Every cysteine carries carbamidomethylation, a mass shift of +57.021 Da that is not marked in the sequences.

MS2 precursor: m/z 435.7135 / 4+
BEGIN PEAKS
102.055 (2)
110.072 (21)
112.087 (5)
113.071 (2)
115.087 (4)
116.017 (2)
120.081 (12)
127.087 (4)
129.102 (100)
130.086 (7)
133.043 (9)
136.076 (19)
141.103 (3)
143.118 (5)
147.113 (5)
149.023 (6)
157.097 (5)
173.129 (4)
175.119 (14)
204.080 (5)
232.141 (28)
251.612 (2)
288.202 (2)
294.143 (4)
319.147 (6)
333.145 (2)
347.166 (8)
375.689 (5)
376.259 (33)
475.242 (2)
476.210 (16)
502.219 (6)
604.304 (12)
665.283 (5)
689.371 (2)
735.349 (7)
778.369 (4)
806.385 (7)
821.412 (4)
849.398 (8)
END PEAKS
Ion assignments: 175.119 y1 +R | 232.141 y2 +G | 347.166 y3 +D | 476.210 y4 +E | 604.304 y5 +K | 735.349 y6 +M | 806.385 y7 +A | 475.242 y12+++ | 157.097 b2 +GV | 294.143 y5-NH3++ | 129.102 a2 | 502.219 int. CANR | 102.055 imm E | 112.087 imm R-NH3 | 133.043 imm C(cam) | 136.076 imm Y
Proposed peptide: GVCANRYLAMKEDGR (0.99)
Monoisotopic mass: 1738.8243 Da; Explained intensity: 61%; Backbone bonds with an ion: 9 of 14; Taxon: Homo sapiens; Order not shown by the fragments: G1-V2, A4-L8

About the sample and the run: organism=Homo sapiens. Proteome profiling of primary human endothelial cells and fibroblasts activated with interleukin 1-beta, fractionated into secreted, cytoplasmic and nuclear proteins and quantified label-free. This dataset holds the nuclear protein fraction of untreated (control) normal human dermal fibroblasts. Cells fractionated into secreted, cytoplasmic and nuclear fractions; nuclear proteins digested; data-dependent bottom-up LC-MS/MS on Q Exactive Orbitrap; MaxQuant label-free quantification. Recorded for this sample: material: primary fibroblasts; treatment: untreated control; extract: nuclear protein fraction; method: LC-MS/MS Q Exactive, data-dependent, label-free. Proteins were digested with trypsin. How were the ions fragmented? By HCD.